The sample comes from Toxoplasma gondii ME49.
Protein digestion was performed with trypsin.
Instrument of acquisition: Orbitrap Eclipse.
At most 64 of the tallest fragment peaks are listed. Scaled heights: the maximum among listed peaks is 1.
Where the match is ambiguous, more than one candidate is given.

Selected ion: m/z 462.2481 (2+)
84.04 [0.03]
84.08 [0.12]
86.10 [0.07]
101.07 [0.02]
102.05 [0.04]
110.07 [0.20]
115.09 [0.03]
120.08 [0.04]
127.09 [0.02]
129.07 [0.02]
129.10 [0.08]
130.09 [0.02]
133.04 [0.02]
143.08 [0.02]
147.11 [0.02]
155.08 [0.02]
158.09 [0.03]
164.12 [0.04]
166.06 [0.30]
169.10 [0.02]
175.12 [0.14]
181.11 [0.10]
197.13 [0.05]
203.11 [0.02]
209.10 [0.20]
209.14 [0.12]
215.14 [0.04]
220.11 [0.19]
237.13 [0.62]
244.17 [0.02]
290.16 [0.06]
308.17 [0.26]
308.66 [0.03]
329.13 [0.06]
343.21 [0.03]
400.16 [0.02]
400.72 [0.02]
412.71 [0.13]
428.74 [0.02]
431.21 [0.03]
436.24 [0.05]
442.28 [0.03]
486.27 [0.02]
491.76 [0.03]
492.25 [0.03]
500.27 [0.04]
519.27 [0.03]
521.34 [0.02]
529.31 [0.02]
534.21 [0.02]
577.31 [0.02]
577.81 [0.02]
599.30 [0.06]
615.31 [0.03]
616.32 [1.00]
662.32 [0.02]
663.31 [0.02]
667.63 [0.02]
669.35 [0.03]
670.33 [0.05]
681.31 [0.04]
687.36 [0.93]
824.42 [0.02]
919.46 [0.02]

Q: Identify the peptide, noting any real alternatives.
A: VHAPAC[+57.0215]LR (prob. 99%)

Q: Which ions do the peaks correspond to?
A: 175.12 = y_1 | 519.27 = y_4 | 616.32 = y_5 | 308.66 = y_5++ | 687.36 = y_6 | 824.42 = y_7 | 412.71 = y_7++ | 237.13 = b_2 | 308.17 = b_3 | 158.09 = y_1-NH3 | 431.21 = y_3-NH3 | 599.30 = y_5-NH3 | 670.33 = y_6-NH3 | 290.16 = b_3-H2O | 209.14 = a_2 | 169.10 = AP internal | 181.11 = HA-CO internal | 209.10 = HA internal | 329.13 = PAC[+57.0215] internal | 400.16 = APAC[+57.0215] internal | 86.10 = imm L/I | 110.07 = imm H | 133.04 = imm C(cam)

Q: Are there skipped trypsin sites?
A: None present.

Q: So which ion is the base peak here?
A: At m/z 616.32: y_5, corresponding to the last 5 residues (PACLR), charge 1+.

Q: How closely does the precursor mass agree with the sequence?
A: The deviation from the calculated m/z of 462.2476 is +1.0 ppm.